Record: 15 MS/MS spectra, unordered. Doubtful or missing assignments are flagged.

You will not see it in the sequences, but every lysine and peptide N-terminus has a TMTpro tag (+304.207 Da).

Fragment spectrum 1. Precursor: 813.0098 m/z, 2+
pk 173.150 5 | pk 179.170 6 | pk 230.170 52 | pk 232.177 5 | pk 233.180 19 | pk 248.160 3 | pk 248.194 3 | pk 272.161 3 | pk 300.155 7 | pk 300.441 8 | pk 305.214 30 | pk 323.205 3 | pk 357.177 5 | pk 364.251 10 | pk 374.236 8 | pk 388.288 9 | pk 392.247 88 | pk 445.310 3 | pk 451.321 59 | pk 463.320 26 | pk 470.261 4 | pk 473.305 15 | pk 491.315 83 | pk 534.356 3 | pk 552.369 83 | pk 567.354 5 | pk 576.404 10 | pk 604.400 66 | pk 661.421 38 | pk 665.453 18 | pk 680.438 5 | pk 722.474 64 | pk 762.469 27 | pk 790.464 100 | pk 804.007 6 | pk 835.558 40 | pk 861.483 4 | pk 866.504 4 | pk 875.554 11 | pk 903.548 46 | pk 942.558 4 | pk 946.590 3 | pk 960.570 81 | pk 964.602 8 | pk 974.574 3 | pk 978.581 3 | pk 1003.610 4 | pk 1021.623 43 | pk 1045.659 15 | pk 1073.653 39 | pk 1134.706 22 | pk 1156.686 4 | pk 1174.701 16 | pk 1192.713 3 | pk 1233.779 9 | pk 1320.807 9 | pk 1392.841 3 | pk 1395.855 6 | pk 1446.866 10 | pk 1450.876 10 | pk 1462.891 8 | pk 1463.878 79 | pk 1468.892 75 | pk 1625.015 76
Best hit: SVLGQ(deam)LGITK
ID confidence: high
Matched peaks: GIT internal at 272.16, LGQ(deam) internal at 300.16, whole tag at 305.21, GQ(deam)LG internal at 357.18, a1 at 364.25, b1 at 392.25, y1 at 451.32, a2 at 463.32, b2-H2O at 473.31, b2 at 491.32, y2-H2O at 534.36, y2 at 552.37, a3 at 576.40, b3 at 604.40, b4 at 661.42, y3 at 665.45, y4 at 722.47, a5 at 762.47, b5 at 790.46, precursor-H2O 2+ at 804.01, y5 at 835.56, a6 at 875.55, b6 at 903.55, b7-H2O at 942.56, y6-H2O at 946.59, b7 at 960.57, y6 at 964.60, y7-H2O at 1003.61, y7 at 1021.62, a8 at 1045.66, b8 at 1073.65, y8 at 1134.71, b9-H2O at 1156.69, b9 at 1174.70, y9 at 1233.78, precursor at 1625.02

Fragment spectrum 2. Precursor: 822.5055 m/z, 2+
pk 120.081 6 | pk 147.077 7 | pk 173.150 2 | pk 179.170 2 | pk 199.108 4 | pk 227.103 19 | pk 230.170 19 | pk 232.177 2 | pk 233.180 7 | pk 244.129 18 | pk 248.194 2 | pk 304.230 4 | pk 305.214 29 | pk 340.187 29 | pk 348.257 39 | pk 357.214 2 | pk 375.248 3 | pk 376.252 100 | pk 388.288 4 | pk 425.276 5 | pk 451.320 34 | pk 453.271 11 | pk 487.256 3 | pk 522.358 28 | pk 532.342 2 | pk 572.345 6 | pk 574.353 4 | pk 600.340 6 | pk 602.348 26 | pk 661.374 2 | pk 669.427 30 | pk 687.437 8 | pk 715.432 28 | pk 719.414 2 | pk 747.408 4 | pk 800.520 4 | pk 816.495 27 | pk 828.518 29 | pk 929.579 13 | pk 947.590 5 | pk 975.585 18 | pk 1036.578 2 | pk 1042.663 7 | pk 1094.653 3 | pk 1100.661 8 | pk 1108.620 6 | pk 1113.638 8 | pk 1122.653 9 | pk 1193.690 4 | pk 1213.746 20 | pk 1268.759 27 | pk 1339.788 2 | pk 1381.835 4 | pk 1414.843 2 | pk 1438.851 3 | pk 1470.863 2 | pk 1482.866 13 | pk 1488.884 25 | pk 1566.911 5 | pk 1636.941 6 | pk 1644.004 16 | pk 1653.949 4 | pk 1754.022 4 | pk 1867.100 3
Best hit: APELLFFAK
ID confidence: high
Matched peaks: imm F at 120.08, PE-CO internal at 199.11, PE internal at 227.10, whole tag at 305.21, PEL internal at 340.19, a1 at 348.26, b1 at 376.25, y1 at 451.32, PELL internal at 453.27, y2 at 522.36, a3 at 574.35, PELLF internal at 600.34, b3 at 602.35, y3 at 669.43, a4 at 687.44, b4 at 715.43, PELLFF internal at 747.41, a5 at 800.52, y4 at 816.50, b5 at 828.52, y5 at 929.58, a6 at 947.59, b6 at 975.59, y6 at 1042.66, a7 at 1094.65, b7 at 1122.65, b8 at 1193.69, y8 at 1268.76, precursor at 1644.00

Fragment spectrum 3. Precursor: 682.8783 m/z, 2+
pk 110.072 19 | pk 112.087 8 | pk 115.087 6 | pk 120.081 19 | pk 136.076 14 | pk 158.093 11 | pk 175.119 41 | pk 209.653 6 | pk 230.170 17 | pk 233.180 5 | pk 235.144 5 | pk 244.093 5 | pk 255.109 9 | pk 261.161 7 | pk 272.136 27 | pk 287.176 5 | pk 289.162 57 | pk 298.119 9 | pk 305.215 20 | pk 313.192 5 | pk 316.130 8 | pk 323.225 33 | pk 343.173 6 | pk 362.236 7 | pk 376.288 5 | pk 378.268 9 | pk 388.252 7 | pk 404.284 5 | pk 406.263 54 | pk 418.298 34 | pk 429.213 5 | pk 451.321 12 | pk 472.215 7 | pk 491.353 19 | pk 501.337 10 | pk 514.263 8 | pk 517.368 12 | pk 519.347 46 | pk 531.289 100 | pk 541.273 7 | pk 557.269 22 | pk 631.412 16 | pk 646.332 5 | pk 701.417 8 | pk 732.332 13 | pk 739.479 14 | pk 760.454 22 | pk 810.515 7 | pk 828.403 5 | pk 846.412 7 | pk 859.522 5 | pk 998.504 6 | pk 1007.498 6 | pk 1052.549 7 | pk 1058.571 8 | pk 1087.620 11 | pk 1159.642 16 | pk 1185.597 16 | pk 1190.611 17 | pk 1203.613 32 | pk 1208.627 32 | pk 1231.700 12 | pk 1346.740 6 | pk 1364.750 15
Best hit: TIPW(diox)LENR
ID confidence: fairly high
Matched peaks: imm R-NH3 at 112.09, y1-NH3 at 158.09, y1 at 175.12, EN internal at 244.09, y2-NH3 at 272.14, y2 at 289.16, whole tag at 305.22, PW(diox) internal at 316.13, a1 at 378.27, b1 at 406.26, IPW(diox) internal at 429.21, a2 at 491.35, b2-H2O at 501.34, y4-NH3 at 514.26, b2 at 519.35, y4 at 531.29, y5-NH3 at 732.33, y6-H2O at 828.40, y6 at 846.41, precursor at 1364.75

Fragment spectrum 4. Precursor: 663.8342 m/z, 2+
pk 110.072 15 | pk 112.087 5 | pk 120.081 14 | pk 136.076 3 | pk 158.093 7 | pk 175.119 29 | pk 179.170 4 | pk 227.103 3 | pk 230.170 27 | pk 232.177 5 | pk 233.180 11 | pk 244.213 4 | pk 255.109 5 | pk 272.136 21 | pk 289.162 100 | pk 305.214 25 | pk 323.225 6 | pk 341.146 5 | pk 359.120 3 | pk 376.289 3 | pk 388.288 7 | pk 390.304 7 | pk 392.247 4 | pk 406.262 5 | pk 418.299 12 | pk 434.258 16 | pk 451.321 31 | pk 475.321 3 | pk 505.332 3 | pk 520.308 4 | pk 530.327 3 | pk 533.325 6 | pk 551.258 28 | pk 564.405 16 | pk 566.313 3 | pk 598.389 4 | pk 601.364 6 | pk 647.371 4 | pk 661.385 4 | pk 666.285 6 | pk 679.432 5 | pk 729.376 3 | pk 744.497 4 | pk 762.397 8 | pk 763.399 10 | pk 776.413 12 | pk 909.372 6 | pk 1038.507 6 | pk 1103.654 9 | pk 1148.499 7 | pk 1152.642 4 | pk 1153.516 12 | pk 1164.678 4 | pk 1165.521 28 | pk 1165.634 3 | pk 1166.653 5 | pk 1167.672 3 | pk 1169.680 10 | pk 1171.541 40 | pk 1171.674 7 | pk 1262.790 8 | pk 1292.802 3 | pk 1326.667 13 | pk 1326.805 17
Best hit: LGGEDFDNR
ID confidence: high
Matched peaks: imm R-NH3 at 112.09, imm F at 120.08, y1-NH3 at 158.09, y1 at 175.12, y2-NH3 at 272.14, y2 at 289.16, whole tag at 305.21, GGED internal at 359.12, a1 at 390.30, b1 at 418.30, b2 at 475.32, y4 at 551.26, b4 at 661.39, y5 at 666.29, b5 at 776.41, y8 at 909.37, b7 at 1038.51, precursor at 1326.67

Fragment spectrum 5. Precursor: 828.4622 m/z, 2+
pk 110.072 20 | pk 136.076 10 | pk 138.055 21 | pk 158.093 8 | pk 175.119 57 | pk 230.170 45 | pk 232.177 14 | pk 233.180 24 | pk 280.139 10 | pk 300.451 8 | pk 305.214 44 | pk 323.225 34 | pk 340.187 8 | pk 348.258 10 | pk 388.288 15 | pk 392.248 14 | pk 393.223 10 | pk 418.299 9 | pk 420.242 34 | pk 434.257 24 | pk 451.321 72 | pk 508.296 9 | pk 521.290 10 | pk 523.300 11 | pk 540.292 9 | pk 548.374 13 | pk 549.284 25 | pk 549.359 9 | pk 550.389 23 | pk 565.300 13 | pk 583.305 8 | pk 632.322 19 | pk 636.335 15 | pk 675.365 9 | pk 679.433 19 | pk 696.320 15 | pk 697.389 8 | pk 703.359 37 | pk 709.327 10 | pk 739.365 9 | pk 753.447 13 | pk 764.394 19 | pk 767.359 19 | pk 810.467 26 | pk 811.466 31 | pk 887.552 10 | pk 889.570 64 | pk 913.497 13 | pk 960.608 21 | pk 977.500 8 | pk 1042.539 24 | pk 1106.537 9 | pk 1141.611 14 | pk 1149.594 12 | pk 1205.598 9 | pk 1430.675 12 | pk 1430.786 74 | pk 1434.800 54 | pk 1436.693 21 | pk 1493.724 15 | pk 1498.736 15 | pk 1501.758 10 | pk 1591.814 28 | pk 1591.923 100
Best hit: DEM(ox)APIEVK
ID confidence: high
Matched peaks: whole tag at 305.21, PIE internal at 340.19, a1 at 392.25, b1 at 420.24, y1 at 451.32, a2 at 521.29, b2 at 549.28, y2 at 550.39, b3-CH4SO at 632.32, y3 at 679.43, b3 at 696.32, b4-CH4SO at 703.36, a4 at 739.37, b4 at 767.36, y5 at 889.57, b6-CH4SO at 913.50, y6 at 960.61, b6 at 977.50, b7-CH4SO at 1042.54, b7 at 1106.54, b8-CH4SO at 1141.61, b8 at 1205.60

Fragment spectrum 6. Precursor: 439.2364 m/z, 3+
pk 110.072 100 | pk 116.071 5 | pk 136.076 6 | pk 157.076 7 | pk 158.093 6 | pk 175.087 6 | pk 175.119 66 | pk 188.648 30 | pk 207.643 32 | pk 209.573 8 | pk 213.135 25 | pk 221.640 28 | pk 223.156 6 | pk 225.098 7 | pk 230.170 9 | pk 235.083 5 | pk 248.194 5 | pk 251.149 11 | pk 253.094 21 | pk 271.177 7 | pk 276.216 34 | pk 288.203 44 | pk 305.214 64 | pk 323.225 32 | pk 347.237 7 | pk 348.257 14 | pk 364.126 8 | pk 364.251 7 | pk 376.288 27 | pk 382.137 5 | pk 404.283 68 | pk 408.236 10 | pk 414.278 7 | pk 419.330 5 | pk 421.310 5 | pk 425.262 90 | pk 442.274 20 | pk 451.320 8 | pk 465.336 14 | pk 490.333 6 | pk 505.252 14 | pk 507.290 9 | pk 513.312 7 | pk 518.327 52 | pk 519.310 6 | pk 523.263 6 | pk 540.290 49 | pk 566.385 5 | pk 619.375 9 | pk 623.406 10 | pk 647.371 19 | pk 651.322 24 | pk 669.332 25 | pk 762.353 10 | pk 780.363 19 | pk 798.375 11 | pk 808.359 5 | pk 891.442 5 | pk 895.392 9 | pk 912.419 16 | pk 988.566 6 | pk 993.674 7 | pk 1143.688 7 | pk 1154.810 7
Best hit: VNEEDHLR
ID confidence: high
Matched peaks: imm H at 110.07, y1-NH3 at 158.09, y1 at 175.12, y3 2+ at 213.14, HL-CO internal at 223.16, DH-CO internal at 225.10, HL internal at 251.15, DH internal at 253.09, y2-NH3 at 271.18, y2 at 288.20, whole tag at 305.21, EDH-H2O internal at 364.13, a1 at 376.29, EDH internal at 382.14, b1 at 404.28, y3-NH3 at 408.24, y3 at 425.26, a2 at 490.33, b2 at 518.33, y4-NH3 at 523.26, y4 at 540.29, a3 at 619.38, b3 at 647.37, y5-H2O at 651.32, y5 at 669.33, y6-H2O at 780.36, y6 at 798.38, b5 at 891.44, y7-NH3 at 895.39, y7 at 912.42

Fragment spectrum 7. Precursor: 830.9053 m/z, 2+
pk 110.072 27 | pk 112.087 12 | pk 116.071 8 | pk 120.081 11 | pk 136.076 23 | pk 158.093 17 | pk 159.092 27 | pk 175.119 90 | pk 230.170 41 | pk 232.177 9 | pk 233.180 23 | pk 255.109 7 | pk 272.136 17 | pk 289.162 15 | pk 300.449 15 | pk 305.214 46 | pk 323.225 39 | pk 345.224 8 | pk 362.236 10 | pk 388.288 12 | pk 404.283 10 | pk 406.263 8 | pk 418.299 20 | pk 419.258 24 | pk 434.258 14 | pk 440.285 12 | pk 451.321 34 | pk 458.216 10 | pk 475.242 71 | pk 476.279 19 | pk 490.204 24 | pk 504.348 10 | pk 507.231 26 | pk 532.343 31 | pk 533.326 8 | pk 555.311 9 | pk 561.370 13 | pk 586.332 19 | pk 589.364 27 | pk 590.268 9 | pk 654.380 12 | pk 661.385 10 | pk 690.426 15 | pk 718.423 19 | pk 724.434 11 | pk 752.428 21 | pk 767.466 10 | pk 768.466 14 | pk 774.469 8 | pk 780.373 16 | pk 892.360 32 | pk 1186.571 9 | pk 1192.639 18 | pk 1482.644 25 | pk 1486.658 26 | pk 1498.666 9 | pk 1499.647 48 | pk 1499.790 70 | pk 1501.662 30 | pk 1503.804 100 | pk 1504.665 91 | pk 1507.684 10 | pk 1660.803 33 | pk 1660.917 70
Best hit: GNLYW(diox)TDWNR
ID confidence: fairly high
Matched peaks: imm R-NH3 at 112.09, imm Y at 136.08, y1-NH3 at 158.09, imm W at 159.09, y1 at 175.12, y2-NH3 at 272.14, y2 at 289.16, whole tag at 305.21, b1 at 362.24, y3-NH3 at 458.22, y3 at 475.24, b2 at 476.28, a3 at 561.37, b3 at 589.36, y4 at 590.27, a4 at 724.43, b4 at 752.43, y6-NH3 at 892.36, b7 at 1186.57, precursor at 1660.80

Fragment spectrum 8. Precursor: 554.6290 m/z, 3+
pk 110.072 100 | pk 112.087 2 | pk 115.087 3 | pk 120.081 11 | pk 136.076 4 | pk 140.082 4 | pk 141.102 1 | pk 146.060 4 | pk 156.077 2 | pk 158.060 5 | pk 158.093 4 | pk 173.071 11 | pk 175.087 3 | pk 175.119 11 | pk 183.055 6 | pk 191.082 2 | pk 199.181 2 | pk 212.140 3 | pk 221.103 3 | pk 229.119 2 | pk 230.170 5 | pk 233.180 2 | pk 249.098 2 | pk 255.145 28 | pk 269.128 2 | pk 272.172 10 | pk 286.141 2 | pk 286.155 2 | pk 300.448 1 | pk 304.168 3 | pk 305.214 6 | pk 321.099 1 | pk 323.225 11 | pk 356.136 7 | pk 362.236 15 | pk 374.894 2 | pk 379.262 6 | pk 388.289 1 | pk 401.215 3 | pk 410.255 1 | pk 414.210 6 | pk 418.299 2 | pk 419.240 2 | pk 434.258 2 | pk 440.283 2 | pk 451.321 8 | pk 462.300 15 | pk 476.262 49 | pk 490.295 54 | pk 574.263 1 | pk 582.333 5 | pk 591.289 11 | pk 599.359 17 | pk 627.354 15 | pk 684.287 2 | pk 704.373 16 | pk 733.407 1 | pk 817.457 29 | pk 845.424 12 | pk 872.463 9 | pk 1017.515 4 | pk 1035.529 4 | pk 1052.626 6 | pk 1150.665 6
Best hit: GQHW(diox)LLDGFPR
ID confidence: fairly high
Matched peaks: imm H at 110.07, imm R-NH3 at 112.09, imm F at 120.08, y1-NH3 at 158.09, y1 at 175.12, LD internal at 229.12, y2-NH3 at 255.15, y2 at 272.17, LDG internal at 286.14, whole tag at 305.21, HW(diox) internal at 356.14, b1 at 362.24, b4-H2O 2+ at 414.21, y3 at 419.24, a2 at 462.30, y4 at 476.26, b2 at 490.30, y5-NH3 at 574.26, y5 at 591.29, a3 at 599.36, b3 at 627.35, y6 at 704.37, y7 at 817.46, b4 at 845.42, y8-H2O at 1017.52, y8 at 1035.53

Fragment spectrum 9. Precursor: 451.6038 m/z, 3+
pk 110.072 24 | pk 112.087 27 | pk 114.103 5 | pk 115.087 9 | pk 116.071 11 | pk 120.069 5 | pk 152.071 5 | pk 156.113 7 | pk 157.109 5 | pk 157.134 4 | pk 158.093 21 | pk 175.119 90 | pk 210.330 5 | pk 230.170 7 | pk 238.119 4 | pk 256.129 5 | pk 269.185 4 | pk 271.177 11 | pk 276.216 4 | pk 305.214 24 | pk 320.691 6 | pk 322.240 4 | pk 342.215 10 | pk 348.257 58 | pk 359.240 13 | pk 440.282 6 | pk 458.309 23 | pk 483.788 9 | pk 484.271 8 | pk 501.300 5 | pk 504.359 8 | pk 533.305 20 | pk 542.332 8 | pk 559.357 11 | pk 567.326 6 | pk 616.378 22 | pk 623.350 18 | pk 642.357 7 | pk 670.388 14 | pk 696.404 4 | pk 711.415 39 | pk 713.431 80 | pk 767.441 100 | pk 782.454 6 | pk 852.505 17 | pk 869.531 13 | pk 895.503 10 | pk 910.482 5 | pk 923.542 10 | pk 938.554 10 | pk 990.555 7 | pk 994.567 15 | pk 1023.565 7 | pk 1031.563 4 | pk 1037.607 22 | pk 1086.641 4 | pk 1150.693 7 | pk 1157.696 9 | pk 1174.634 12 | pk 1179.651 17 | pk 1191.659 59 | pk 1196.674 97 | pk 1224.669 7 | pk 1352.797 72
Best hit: not identified

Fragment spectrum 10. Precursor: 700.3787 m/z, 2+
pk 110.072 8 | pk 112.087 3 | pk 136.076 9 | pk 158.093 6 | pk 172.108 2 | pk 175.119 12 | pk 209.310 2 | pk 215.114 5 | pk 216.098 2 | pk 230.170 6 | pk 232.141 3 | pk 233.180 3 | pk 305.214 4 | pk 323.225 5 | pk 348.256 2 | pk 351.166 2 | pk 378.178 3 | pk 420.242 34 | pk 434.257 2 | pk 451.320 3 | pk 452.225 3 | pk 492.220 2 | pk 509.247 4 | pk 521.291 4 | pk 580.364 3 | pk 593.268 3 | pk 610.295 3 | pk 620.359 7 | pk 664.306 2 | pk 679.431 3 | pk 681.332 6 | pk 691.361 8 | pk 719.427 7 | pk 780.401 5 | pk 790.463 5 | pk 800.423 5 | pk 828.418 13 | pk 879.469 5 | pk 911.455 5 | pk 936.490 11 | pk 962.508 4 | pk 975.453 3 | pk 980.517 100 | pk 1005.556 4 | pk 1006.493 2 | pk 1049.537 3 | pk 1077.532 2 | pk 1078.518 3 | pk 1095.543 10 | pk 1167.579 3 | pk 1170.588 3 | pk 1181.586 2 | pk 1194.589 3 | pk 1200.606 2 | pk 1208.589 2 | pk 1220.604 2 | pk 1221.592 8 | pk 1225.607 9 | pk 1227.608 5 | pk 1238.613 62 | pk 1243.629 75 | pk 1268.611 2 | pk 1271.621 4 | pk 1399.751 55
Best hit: N(deam)TVVATGGYGR
ID confidence: high
Matched peaks: imm R-NH3 at 112.09, imm Y at 136.08, y1-NH3 at 158.09, y1 at 175.12, y2-NH3 at 215.11, TGG internal at 216.10, y2 at 232.14, whole tag at 305.21, y3-NH3 at 378.18, b1 at 420.24, y4 at 452.23, y5-NH3 at 492.22, y5 at 509.25, b2 at 521.29, y6-NH3 at 593.27, y6 at 610.30, b3 at 620.36, y7-NH3 at 664.31, y7 at 681.33, b4 at 719.43, y8 at 780.40, b5 at 790.46, y9 at 879.47, y10-H2O at 962.51, y10 at 980.52, b8 at 1005.56, precursor at 1399.75

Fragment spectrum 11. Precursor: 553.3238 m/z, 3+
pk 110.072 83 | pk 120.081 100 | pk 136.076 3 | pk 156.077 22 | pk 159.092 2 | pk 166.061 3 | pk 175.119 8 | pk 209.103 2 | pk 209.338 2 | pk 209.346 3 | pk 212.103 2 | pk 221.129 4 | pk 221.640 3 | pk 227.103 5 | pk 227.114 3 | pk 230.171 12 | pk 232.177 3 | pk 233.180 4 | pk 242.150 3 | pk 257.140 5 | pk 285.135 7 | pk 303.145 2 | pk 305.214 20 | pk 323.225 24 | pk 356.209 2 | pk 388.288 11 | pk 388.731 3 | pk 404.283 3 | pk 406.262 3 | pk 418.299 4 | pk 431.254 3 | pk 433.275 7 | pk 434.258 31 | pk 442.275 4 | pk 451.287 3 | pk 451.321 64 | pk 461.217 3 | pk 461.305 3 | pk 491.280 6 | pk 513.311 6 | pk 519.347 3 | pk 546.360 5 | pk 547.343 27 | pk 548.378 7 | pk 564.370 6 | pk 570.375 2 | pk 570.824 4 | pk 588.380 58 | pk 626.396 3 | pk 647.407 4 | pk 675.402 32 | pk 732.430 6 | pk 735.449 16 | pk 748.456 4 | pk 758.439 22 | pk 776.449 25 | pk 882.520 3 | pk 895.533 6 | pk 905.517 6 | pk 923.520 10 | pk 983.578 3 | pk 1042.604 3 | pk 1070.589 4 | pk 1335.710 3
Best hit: Q(deam)LQTFFHK
ID confidence: medium
Alternatives: QLQ(deam)TFFHK (very low)
The site of the modification is ambiguous.
Matched peaks for the leading candidate: imm H at 110.07, imm F at 120.08, LQ internal at 242.15, FH-CO internal at 257.14, FH internal at 285.14, whole tag at 305.21, a1 at 406.26, b1 at 434.26, y1 at 451.32, a2 at 519.35, b2 at 547.34, y2 at 588.38, a3 at 647.41, b3 at 675.40, y3 at 735.45, a4 at 748.46, b4-H2O at 758.44, b4 at 776.45, y4 at 882.52, b5 at 923.52, b6 at 1070.59

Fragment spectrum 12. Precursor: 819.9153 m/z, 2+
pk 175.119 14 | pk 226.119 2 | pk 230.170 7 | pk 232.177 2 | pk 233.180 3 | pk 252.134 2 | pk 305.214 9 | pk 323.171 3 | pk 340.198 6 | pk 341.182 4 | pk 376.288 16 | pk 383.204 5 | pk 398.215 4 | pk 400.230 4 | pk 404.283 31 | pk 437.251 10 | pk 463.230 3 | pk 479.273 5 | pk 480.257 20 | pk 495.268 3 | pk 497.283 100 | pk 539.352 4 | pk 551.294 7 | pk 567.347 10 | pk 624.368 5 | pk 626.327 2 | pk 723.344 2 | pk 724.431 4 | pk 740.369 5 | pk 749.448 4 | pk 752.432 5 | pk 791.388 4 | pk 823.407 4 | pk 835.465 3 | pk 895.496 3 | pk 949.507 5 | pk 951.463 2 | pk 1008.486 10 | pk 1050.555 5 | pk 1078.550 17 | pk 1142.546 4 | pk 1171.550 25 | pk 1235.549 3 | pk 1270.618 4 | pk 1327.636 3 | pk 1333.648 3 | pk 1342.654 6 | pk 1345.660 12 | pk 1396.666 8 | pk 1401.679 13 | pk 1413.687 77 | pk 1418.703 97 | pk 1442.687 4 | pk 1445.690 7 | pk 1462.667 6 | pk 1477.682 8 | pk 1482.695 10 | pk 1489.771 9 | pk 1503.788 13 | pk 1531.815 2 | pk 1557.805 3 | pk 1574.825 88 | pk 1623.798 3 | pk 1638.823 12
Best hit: VYGQM(ox)NEPPGAR
ID confidence: high
Matched peaks: y1 at 175.12, PGA internal at 226.12, PPG internal at 252.13, whole tag at 305.21, PPGA internal at 323.17, a1 at 376.29, y4-NH3 at 383.20, y4 at 400.23, b1 at 404.28, y5-NH3 at 480.26, y5 at 497.28, a2 at 539.35, b2 at 567.35, b3 at 624.37, y6 at 626.33, y7-NH3 at 723.34, a4 at 724.43, y7 at 740.37, b4 at 752.43, y8-CH4SO at 823.41, b5-CH4SO at 835.47, b6-CH4SO at 949.51, y9-CH4SO at 951.46, y10-CH4SO at 1008.49, b7-CH4SO at 1078.55, b7 at 1142.55, y11-CH4SO at 1171.55, y11 at 1235.55, precursor at 1638.82

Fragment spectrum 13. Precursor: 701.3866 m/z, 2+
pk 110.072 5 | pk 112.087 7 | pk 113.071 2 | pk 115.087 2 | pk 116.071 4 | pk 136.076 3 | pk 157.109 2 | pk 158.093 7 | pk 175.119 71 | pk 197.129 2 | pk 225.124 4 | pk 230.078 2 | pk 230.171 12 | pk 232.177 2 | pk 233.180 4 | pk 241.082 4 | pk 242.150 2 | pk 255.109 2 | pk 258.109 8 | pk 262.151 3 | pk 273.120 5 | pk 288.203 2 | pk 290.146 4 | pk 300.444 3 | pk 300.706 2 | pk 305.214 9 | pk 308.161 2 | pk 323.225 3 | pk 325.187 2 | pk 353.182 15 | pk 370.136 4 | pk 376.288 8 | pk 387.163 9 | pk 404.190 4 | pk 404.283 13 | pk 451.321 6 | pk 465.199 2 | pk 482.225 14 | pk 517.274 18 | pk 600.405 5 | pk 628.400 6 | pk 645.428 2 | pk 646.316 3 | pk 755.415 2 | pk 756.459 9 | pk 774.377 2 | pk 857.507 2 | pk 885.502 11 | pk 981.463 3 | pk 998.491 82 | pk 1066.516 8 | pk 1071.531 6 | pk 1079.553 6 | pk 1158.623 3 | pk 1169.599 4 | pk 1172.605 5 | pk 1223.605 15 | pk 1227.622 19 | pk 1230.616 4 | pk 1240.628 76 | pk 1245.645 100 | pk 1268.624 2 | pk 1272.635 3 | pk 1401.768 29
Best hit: VE(-h2o)LQELNDR
ID confidence: fairly high
Matched peaks: imm R-NH3 at 112.09, y1-H2O at 157.11, y1-NH3 at 158.09, y1 at 175.12, y2-NH3 at 273.12, y2 at 290.15, whole tag at 305.21, E(-h2o)LQ internal at 353.18, a1 at 376.29, y3-NH3 at 387.16, y3 at 404.19, b1 at 404.28, E(-h2o)LQE internal at 482.23, y4 at 517.27, a3 at 600.41, b3 at 628.40, y5 at 646.32, b4 at 756.46, y6 at 774.38, a5 at 857.51, b5 at 885.50, y8-NH3 at 981.46, y8 at 998.49, precursor at 1401.77

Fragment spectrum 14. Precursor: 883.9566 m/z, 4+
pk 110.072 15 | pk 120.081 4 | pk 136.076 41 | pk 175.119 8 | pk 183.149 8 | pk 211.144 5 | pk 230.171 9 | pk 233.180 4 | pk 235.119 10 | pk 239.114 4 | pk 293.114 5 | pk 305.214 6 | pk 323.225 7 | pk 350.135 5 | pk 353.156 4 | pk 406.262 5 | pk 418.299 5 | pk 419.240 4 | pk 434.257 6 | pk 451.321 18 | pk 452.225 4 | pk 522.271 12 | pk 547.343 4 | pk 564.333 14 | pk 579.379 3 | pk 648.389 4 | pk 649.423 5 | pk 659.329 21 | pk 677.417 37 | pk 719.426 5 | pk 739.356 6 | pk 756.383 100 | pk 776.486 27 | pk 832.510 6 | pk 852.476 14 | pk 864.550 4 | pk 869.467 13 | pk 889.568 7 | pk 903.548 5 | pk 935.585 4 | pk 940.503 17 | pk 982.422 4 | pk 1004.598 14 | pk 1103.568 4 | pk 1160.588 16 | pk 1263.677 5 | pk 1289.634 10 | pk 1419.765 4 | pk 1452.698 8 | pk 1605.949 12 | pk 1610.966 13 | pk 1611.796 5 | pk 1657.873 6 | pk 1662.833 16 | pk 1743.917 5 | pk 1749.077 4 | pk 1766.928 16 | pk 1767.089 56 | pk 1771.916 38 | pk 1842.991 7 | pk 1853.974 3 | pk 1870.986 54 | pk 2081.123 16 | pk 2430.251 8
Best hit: TTGIVLDSGDGVTHNVPIYEGYALPHAIM(diox)R
ID confidence: medium
Matched peaks: imm H at 110.07, imm Y at 136.08, y1 at 175.12, PI-CO internal at 183.15, PI internal at 211.14, PH internal at 235.12, TH internal at 239.11, YE internal at 293.11, whole tag at 305.21, YEG internal at 350.14, THN internal at 353.16, b1 at 406.26, ALPH internal at 419.24, VTHN internal at 452.23, y4 at 522.27, b3 at 564.33, a4 at 649.42, y5 at 659.33, b4 at 677.42, y6-NH3 at 739.36, y6 at 756.38, b5 at 776.49, y7 at 869.47, b6 at 889.57, y8 at 940.50, b7 at 1004.60, y9 at 1103.57, y10 at 1160.59, b10 at 1263.68, y11 at 1289.63, b12 at 1419.77, y12 at 1452.70, b14 at 1657.87, y14 at 1662.83, a15 at 1743.92, b15 at 1771.92, a16 at 1842.99, b16-NH3 at 1853.97, b16 at 1870.99, b18 at 2081.12, b21 at 2430.25

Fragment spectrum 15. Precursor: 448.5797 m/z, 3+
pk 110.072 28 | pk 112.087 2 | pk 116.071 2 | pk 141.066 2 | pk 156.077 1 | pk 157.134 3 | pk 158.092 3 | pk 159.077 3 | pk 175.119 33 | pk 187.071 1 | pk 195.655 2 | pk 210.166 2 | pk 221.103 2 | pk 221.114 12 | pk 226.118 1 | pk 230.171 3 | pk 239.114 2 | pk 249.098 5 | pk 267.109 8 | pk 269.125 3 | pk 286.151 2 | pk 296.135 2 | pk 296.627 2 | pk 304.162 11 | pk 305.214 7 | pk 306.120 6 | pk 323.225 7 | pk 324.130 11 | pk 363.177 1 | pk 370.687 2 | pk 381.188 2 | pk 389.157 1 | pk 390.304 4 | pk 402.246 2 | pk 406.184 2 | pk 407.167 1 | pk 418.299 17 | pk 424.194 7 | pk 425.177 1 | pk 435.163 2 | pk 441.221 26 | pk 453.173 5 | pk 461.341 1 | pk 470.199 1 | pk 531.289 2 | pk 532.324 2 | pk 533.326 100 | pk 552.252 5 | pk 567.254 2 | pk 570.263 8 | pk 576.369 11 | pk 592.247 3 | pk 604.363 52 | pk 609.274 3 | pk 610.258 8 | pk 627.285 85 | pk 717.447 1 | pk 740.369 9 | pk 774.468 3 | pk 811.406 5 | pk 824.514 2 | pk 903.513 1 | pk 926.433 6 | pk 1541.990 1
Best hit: LDAIGEHER
ID confidence: high
Matched peaks: imm H at 110.07, imm R-NH3 at 112.09, y1-NH3 at 158.09, DA-CO internal at 159.08, y1 at 175.12, DA internal at 187.07, y3 2+ at 221.11, EH-CO internal at 239.11, EH-H2O internal at 249.10, EH internal at 267.11, y2-H2O at 286.15, y2 at 304.16, whole tag at 305.21, GEH-H2O internal at 306.12, GEH internal at 324.13, y6 2+ at 370.69, a1 at 390.30, b1 at 418.30, y3-NH3 at 424.19, y3 at 441.22, GEHE internal at 453.17, b2 at 533.33, y4-H2O at 552.25, y4 at 570.26, a3 at 576.37, b3 at 604.36, y5-H2O at 609.27, y5-NH3 at 610.26, y5 at 627.29, b4 at 717.45, y6 at 740.37, b5 at 774.47, y7 at 811.41, b6 at 903.51, y8 at 926.43

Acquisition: The sample under study is from Homo sapiens. Digestion: trypsin. Recorded on Q Exactive HF-X. The software merged each recognised isotope cluster into one peak at charge 1.